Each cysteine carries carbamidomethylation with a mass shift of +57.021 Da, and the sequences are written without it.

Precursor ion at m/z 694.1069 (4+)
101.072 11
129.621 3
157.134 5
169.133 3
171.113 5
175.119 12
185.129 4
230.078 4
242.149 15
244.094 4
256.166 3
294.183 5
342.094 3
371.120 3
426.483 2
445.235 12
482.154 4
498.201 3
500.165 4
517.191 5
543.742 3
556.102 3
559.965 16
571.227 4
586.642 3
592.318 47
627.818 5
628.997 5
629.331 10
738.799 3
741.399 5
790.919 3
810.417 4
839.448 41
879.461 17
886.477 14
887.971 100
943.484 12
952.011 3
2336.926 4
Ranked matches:
1. GTDNEVAALQPPVVQLHDSNPYPRR: 90%
PTMs: none | Formula: C120H189N37O39 | Precursor mass error: +1.5 ppm | Matched intensity: 81% | Backbone bonds with an ion: 7 of 24 | From protein: Collagen alpha-1(XVIII) chain (COL18A1, P39060) | Location: 1497-1521 | Protein's organism: Homo sapiens | Measured neutral mass: 2772.398 Da
Peak labels:
m/z 101.07: imm. Q
m/z 157.13: int(AL-CO)
m/z 171.11: int(VA)
m/z 175.12: y1
m/z 185.13: int(AL)
m/z 230.08: int(DN)
m/z 242.15: int(LQ)
m/z 244.09: int(NE)
m/z 256.17: int(AAL)
m/z 294.18: int(PPV)
m/z 371.12: b4-NH3
m/z 445.24: y7(2+)
m/z 500.17: b5-NH3
m/z 517.19: b5
m/z 559.97: y14(3+)
m/z 592.32: y15(3+)
m/z 627.82: y10(2+)
m/z 790.92: y13(2+)
m/z 839.45: y14(2+)
m/z 879.46: y15-NH3(2+)
m/z 887.97: y15(2+)
m/z 943.48: y16-NH3(2+)

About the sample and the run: Sampled organism(s): Homo sapiens. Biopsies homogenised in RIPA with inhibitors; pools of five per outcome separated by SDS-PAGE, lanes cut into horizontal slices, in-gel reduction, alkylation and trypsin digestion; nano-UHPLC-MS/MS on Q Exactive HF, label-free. Conditions of this sample: run type: fraction series; material: kidney cortex biopsy, pooled; fraction: gel slice 03. Proteins were subjected to digestion with trypsin. Run on Q Exactive HF.